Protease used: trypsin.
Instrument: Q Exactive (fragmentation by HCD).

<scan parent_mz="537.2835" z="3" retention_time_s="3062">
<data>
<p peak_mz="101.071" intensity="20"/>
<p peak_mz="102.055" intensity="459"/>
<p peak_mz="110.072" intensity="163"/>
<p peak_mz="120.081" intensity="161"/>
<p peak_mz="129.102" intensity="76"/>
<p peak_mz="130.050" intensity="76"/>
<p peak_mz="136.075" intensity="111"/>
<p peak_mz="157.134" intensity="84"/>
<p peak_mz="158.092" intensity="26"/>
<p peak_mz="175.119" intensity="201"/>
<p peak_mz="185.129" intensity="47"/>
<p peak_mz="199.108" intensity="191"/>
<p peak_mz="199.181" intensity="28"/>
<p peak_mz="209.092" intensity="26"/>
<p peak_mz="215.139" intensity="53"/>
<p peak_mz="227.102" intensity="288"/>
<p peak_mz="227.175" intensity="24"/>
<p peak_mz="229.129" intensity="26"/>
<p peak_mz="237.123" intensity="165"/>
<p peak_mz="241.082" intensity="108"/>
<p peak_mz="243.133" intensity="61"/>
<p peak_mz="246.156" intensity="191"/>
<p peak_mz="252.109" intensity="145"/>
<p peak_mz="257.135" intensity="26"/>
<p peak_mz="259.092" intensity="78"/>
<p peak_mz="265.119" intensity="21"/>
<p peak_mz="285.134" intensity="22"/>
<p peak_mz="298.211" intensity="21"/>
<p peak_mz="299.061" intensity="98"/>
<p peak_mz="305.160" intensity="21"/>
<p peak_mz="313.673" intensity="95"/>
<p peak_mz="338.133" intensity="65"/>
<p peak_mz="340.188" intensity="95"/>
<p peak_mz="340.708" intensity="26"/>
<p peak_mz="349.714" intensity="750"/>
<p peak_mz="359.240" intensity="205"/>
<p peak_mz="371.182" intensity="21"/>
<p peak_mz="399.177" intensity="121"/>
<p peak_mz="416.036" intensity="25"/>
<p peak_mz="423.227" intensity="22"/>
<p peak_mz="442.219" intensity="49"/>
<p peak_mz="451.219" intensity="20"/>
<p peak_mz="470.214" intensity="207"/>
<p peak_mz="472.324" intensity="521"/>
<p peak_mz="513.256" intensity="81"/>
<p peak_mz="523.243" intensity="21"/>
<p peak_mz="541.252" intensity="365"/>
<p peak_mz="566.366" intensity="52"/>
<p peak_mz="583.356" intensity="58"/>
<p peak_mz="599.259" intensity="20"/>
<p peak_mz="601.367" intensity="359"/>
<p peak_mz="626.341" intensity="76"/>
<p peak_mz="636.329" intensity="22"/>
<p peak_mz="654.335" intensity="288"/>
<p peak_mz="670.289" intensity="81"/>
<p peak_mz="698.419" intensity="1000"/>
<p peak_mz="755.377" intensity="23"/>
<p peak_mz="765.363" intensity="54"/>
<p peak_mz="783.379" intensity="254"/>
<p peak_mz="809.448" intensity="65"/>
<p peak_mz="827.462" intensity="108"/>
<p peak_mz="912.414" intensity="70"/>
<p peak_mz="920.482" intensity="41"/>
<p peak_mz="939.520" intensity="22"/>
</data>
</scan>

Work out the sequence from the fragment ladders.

The uncharged mass of the precursor at m/z 537.2835 (3+) is 1608.829 Da.

y ladder (C-terminus first), start = water + proton (19.018):
y1 175.119: +156.101 = R
y2 246.156: +71.037 = A
y3 359.240: +113.084 = L/I
y4 472.324: +113.084 = L/I
y5 601.367: +129.043 = E
y6 698.419: +97.052 = P
y7 827.462: +129.043 = E
Last y -> MH+ (whole peptide): 782.37 = an open gap

b series | from N-terminus | start H+ (1.007):
b(n) 252.109: +251.102 = maybe H + N; order not shown
b(n) 399.177: +147.068 = F
b(n) 470.214: +71.037 = A
b(n) 541.252: +71.038 = A
b(n) 654.335: +113.083 = L/I
b(n) 783.379: +129.044 = E
b(n) 912.414: +129.035 = E

Result: [gap 251.102]FAALEEPELLAR, incomplete where a mass is shown. Leu and Ile weigh the same, so both are written L.

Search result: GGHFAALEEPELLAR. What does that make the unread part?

Gap 251.102 -> GGH (251.102)
Calculated mass 1608.826 Da; observed 1608.829 Da.

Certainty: confident
What each peak is: immonium E (102.055) | immonium H (110.072) | immonium F (120.081) | AL-CO internal (157.134) | y1-NH3 (158.092) | y1 (175.119) | AL internal (185.129) | EP-CO internal (199.108) | LL-CO internal (199.181) | EP-H2O internal (209.092) | LE-CO internal (215.139) | EP internal (227.102) | LL internal (227.175) | y2-NH3 (229.129) | EE-H2O internal (241.082) | LE internal (243.133) | y2 (246.156) | b3 (252.109) | EE internal (259.092) | HF internal (285.134) | LLA internal (298.211) | PEL internal (340.188) | y6-H2O++ (340.708) | y6++ (349.714) | y3 (359.240) | a4 (371.182) | b4 (399.177) | a5 (442.219) | b5 (470.214) | y4 (472.324) | a6 (513.256) | b6-H2O (523.243) | b6 (541.252) | y5-H2O (583.356) | y5 (601.367) | a7 (626.341) | b7-H2O (636.329) | b7 (654.335) | y6 (698.419) | b8-H2O (765.363) | b8 (783.379) | y7-H2O (809.448) | y7 (827.462) | b9 (912.414)